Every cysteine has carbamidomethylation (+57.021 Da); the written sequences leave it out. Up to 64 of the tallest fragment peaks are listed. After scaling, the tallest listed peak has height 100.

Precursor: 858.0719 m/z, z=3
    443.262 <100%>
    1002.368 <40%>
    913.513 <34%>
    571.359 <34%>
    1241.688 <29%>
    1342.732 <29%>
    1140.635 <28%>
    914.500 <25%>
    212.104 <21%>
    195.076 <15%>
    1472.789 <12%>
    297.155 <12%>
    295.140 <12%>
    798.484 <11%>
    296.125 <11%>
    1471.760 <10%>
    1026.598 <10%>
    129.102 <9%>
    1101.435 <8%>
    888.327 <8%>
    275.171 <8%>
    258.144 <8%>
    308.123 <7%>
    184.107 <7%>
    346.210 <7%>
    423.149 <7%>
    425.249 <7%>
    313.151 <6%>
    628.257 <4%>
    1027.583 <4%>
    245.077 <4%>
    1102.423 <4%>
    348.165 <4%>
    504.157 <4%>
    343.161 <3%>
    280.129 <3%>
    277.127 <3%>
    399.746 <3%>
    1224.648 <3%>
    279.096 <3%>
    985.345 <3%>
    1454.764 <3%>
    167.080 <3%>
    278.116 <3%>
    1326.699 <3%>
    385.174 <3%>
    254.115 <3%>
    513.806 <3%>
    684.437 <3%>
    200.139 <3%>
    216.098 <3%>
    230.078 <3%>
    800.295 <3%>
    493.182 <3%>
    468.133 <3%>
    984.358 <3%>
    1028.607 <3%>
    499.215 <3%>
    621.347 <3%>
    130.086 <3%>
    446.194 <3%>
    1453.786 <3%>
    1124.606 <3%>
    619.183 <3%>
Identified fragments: 129.10: y1-H2O, 130.09: y1-NH3, 184.11: a2, 195.08: b2-NH3, 212.10: b2, 216.10: int. TN, 230.08: int. DN, 245.08: int. DE, 258.14: y2-NH3, 275.17: y2, 295.14: b3-H2O, 296.13: b3-NH3, 297.16: int. PAQ, 313.15: b3, 343.16: int. NID, 346.21: y3, 385.17: int. PTAD, 399.75: y7^2, 425.25: y4-H2O, 443.26: y4, 499.22: b5, 513.81: y9^2, 571.36: y5, 621.35: y11^2, 628.26: b6, 684.44: y6, 798.48: y7, 913.51: y8, 984.36: b10-H2O, 985.35: b10-NH3, 1002.37: b10, 1026.60: y9, 1101.44: b11, 1140.64: y10, 1224.65: y11-NH3, 1241.69: y11, 1342.73: y12, 1454.76: y13-NH3, 1471.76: y13
Hits: {"NPTADEGDSDVETTNIDNIKPAQK": "99%"}
Chemical formula: C105H170N30O45; Monoisotopic mass: 2571.1936 Da; Explained intensity: 81%; Protein match: Eukaryotic translation initiation factor 5B (LOC113507680, A0A7E5X1N7); Protein positions: 10-33; Taxon: Trichoplusia ni; Measured neutral mass: 2571.194 Da

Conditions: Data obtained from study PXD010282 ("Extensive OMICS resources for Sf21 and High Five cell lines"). Species listed for the study: Spodoptera frugiperda and Trichoplusia ni. Experimental condition: strain: High Five; material: cells; extract: tryptic peptides, high pH reversed-phase prefractionated; method: MaxQuant Andromeda peak list, HCD FTMS. The enzyme used for digestion was trypsin. Where isotope peaks gave a fragment's charge, it was converted to its singly charged m/z.